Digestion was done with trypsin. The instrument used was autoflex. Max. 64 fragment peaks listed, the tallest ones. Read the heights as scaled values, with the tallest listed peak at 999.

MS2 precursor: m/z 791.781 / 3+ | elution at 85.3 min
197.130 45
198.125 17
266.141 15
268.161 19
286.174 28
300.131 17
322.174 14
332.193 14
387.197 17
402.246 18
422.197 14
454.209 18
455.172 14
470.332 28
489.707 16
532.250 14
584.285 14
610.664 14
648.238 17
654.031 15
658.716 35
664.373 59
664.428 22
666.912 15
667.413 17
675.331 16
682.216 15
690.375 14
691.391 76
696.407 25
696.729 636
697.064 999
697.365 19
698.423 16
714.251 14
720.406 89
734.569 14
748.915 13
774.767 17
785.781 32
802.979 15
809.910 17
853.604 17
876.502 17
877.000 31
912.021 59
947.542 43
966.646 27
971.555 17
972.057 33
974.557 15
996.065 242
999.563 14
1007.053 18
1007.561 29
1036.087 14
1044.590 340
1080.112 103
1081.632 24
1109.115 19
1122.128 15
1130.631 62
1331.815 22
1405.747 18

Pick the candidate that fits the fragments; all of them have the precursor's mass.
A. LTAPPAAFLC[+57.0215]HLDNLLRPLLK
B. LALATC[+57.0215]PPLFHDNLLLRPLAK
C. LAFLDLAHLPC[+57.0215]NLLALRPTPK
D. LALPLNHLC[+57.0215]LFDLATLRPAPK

Answer: A, LTAPPAAFLC[+57.0215]HLDNLLRPLLK.

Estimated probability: 99%
Assignments:
| m/z | ion |
|---|---|
| 197.130 | b2-H2O |
| 286.174 | b3 |
| 470.332 | y4 |
| 696.729 | y18+++ |
| 697.064 | y18+++ M+1 |
| 720.406 | y19+++ |
| 785.781 | parent-H2O+++ |
| 876.502 | y14++ |
| 877.000 | y14++ M+1 |
| 912.021 | y15++ |
| 947.542 | y16++ |
| 966.646 | y8 |
| 996.065 | y17++ |
| 1036.087 | y18-NH3++ |
| 1044.590 | y18++ |
| 1080.112 | y19++ |
| 1122.128 | y20-NH3++ |
| 1130.631 | y20++ |
| 1331.815 | y11 |